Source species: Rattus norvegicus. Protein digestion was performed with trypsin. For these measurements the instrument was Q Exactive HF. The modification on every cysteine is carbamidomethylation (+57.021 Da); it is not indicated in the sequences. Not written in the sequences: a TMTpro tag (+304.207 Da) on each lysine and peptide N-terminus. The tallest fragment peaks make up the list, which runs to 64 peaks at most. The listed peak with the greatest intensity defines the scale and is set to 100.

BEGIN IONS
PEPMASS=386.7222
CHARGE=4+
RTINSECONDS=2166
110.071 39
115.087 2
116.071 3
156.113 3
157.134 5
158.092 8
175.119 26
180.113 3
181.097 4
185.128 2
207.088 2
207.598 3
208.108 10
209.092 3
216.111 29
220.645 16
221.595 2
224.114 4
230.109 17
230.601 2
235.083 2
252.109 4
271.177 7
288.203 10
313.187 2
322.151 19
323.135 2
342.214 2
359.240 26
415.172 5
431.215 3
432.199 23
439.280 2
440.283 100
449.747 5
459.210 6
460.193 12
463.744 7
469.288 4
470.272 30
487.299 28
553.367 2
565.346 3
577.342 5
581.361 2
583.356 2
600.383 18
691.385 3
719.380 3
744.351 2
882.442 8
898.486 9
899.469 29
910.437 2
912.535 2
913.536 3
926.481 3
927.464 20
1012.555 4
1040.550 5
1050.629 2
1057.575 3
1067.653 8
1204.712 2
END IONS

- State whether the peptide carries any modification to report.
  No modifications to list.

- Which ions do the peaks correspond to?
  immonium H	110.071
y_1-NH3+	158.092
y_1+	175.119
y_2-NH3+	271.177
y_2+	288.203
internal LQA	313.187
y_3-NH3+	342.214
y_3+	359.240
internal NHY	415.172
b_5-H2O++	463.744
y_4-H2O+	469.288
y_4-NH3+	470.272
y_4+	487.299
y_5-NH3+	583.356
y_5+	600.383
b_5-H2O+	926.481
b_5-NH3+	927.464
b_6-NH3+	1040.550
b_6+	1057.575

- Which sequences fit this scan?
  QPNHYLQALR
Certainty: confident
Competing matches: none